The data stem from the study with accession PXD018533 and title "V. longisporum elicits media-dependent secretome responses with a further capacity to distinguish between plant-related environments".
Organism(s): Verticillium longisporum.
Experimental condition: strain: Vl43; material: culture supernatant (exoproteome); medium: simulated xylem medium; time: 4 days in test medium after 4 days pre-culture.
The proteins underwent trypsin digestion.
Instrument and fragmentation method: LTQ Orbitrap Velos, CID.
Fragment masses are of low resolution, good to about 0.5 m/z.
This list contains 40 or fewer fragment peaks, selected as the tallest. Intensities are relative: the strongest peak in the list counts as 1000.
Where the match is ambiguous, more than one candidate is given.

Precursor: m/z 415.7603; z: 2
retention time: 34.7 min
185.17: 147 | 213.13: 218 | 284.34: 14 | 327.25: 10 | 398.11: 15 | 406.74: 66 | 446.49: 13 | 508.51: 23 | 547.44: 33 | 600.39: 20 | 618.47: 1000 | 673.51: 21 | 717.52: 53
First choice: IVATWIK, tentative / IVATWLK, tentative
Mass alone cannot separate the I and L versions.
Observed mass: 829.506 Da
Explained peaks for the leading candidate:
* 185.17 = a2
* 213.13 = b2
* 284.34 = b3
* 406.74 = prec-H2O^2+
* 547.44 = y4
* 600.39 = y5-H2O
* 618.47 = y5
* 717.52 = y6